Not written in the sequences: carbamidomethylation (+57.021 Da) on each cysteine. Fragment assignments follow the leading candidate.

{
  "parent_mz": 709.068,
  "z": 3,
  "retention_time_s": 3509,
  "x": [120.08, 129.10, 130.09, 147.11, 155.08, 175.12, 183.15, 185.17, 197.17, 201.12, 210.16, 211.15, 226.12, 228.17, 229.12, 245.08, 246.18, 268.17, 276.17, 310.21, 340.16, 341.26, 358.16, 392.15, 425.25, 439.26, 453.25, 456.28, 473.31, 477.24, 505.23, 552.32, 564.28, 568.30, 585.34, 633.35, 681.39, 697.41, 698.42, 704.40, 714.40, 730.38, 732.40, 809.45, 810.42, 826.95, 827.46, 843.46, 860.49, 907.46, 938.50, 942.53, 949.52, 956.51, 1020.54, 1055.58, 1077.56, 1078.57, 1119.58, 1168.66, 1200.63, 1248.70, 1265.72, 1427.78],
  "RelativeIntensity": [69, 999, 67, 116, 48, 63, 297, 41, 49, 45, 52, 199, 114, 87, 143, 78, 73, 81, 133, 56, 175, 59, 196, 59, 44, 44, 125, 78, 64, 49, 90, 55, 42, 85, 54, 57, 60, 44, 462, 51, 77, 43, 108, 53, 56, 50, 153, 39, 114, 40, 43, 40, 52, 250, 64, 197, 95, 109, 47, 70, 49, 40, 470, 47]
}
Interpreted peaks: y1 +K = 147.11 | y2 +V = 246.18 | y4 +NL = 473.31 | y6 +PQ = 698.42 | y7 +E = 827.46 | y8 +E = 956.51 | y9 +V = 1055.58 | y10 +L = 1168.66 | y11 +P = 1265.72 | y12^2 +K = 697.41 | y16^2 = 949.52 | y16^3 = 633.35 | b2 +KV = 228.17 | b3 +L = 341.26 | b4 +D = 456.28 | b6 +EF = 732.40 | b7 +K = 860.49 | b12 = 1427.78 | b12^2 = 714.40 | b14^2 +PQ = 826.95 | y1-H2O = 129.10 | y1-NH3 = 130.09 | y7-H2O = 809.45 | y8-H2O = 938.50 | y11-NH3 = 1248.70 | b2-H2O = 210.16 | b2-NH3 = 211.15 | b4-NH3 = 439.26 | b5-NH3 = 568.30 | b7-NH3 = 843.46 | a6 = 704.40 | internal-LD-CO = 201.12 | internal-PQ = 226.12 | internal-LD = 229.12 | internal-DE = 245.08 | internal-FK = 276.17 | internal-PLV = 310.21 | internal-PQN = 340.16 | internal-LDE = 358.16 | internal-DEF = 392.15 | internal-PQNL = 453.25 | internal-LDEF = 505.23 | internal-PQNLV = 552.32 | Imm-F = 120.08
Proposed sequence: KVLDEFKPLVEEPQNLVK (confidence 99%)
PTMs: none
Elemental formula: C98H161N23O29
Calculated mass: 2124.1831 Da
Backbone bonds with an ion: 13 of 17
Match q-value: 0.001
Protein's organism: Zalophus californianus
Measured neutral mass: 2124.182 Da
Peptide ends: one end was not made by the enzyme

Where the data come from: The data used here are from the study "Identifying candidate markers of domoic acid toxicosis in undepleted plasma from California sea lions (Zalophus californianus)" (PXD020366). The origin of the sample is Zalophus californianus. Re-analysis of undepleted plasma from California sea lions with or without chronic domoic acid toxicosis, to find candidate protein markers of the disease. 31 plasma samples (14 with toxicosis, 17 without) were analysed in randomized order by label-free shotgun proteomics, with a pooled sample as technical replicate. Sample conditions: material: plasma, undepleted. Digestion of the proteins employed trypsin. Spectra were acquired on Orbitrap Fusion Lumos.